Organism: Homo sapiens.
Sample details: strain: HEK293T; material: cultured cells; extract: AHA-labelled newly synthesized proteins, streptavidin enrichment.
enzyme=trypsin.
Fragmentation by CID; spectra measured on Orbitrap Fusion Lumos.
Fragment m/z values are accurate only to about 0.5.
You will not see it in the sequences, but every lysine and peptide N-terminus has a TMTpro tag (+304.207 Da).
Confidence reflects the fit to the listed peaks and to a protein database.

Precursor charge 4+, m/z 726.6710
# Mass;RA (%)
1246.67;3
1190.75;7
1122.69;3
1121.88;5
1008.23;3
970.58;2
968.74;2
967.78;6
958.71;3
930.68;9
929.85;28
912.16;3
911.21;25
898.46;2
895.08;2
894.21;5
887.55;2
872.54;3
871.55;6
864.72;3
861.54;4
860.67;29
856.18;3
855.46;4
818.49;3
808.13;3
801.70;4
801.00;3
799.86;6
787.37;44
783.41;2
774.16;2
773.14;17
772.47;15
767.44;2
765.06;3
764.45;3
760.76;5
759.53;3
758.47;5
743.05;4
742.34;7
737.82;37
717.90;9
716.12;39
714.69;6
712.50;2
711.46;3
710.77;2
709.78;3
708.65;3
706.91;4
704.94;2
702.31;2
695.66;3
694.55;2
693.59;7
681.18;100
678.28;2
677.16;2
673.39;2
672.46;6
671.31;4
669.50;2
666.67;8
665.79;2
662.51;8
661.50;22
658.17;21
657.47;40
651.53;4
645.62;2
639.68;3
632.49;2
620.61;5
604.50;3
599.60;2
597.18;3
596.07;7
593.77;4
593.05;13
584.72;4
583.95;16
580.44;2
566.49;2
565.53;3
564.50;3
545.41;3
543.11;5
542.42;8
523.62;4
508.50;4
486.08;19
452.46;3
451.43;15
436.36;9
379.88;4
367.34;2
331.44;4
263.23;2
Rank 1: ANNPGIVLTFVLPTEQFHLGK (confidence 99%)
Modified residues: only the fixed ones | Protein match: Probable ATP-dependent RNA helicase DDX56 (DDX56, Q9NY93) | Position in protein: 379-399 | Organism: Homo sapiens | Measured neutral mass: 2902.655 Da | Order not shown by the fragments: A1-I6, P13-G20
Identified fragments: 436.36 b6++, 451.43 y1, 452.46 y1 isotope, 486.08 b7++ or y10-H2O+++, 542.42 b8++, 593.05 b9++, 657.47 b10-H2O++, 666.67 b10++, 681.18 y9++, 716.12 b11++, 737.82 y10++, 772.47 b12++, 787.37 y11++, 860.67 y12++, 911.21 y13++, 970.58 b7